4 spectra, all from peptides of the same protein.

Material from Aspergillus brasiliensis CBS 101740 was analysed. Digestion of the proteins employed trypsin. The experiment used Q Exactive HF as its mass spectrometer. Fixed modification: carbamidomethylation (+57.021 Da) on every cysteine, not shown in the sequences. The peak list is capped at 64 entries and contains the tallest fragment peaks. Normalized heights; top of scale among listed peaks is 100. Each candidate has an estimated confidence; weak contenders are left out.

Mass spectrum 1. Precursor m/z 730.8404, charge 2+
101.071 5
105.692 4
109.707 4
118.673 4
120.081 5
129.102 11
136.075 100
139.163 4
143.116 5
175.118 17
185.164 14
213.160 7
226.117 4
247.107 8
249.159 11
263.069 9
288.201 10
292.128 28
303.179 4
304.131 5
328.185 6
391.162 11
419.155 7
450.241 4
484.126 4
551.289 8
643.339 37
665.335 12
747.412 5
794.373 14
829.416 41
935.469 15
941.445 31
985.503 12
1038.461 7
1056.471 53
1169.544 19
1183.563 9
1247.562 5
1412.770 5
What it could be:
1. GAYLDFENTFQR, probability 90%
Fragment matches: y1 = 175.118; y2 = 303.179; y3 = 450.241; y4 = 551.289; y5 = 665.335; y6 = 794.373; y7 = 941.445; y8 = 1056.471; y9 = 1169.544; b3 = 292.128; y8-H2O = 1038.461; a2 = 101.071; int. FEN = 391.162; imm F = 120.081; imm Y = 136.075

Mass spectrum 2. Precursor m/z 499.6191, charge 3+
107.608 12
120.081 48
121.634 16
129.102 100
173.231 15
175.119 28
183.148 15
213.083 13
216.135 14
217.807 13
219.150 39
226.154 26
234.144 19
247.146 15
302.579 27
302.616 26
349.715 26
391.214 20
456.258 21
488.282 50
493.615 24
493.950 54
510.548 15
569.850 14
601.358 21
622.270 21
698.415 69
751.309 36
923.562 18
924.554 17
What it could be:
1. QTESKPKPIALER, probability 99%
Fragment matches: y1 = 175.119; y4 = 488.282; y5 = 601.358; y6 = 698.415; y6++ = 349.715; y8 = 923.562; y10++ = 569.850; b2-NH3 = 213.083; b7-H2O++ = 391.214; parent-H2O+++ = 493.615; parent-NH3+++ = 493.950; int. SK = 216.135; int. KP = 226.154

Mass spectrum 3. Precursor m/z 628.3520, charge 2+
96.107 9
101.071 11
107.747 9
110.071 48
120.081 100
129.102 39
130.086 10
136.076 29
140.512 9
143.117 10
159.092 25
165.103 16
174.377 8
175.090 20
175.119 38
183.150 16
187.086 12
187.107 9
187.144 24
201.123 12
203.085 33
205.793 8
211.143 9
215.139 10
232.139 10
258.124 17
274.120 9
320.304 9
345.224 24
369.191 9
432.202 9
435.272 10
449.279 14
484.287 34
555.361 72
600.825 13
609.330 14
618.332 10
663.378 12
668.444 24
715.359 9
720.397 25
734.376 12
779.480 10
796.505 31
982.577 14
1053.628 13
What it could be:
1. AMAWQIPLIGR, probability 99%
Fragment matches: y1 = 175.119; y2 = 232.139; y3 = 345.224; y5 = 555.361; y6 = 668.444; y7 = 796.505; y8 = 982.577; y9 = 1053.628; b2 = 203.085; b3 = 274.120; y7-NH3 = 779.480; a2 = 175.090; imm Q = 101.071; imm W = 159.092

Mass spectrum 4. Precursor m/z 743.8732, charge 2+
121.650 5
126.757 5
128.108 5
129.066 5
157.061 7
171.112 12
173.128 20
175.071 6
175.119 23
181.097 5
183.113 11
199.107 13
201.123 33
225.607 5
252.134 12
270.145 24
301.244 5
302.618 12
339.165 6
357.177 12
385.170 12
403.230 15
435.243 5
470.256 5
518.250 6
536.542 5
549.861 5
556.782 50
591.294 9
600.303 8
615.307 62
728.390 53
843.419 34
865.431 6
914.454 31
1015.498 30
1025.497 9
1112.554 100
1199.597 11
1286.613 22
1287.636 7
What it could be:
1. LSSSPTADLPDLDR, probability 99%
Fragment matches: y1 = 175.119; y3 = 403.230; y4 = 518.250; y5 = 615.307; y6 = 728.390; y7 = 843.419; y8 = 914.454; y9 = 1015.498; y10 = 1112.554; y10++ = 556.782; y11 = 1199.597; y11++ = 600.303; y12 = 1286.613; b2 = 201.123; y11-H2O++ = 591.294; b2-H2O = 183.113; b3-H2O = 270.145; b4-H2O = 357.177; a2 = 173.128; int. SS-H2O = 157.061; int. PT-CO = 171.112; int. SS = 175.071; int. PT-H2O = 181.097; int. PT = 199.107; int. PTAD = 385.170

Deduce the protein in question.
Fatty acid synthase subunit beta (ASPBRDRAFT_194025, A0A1L9UV02).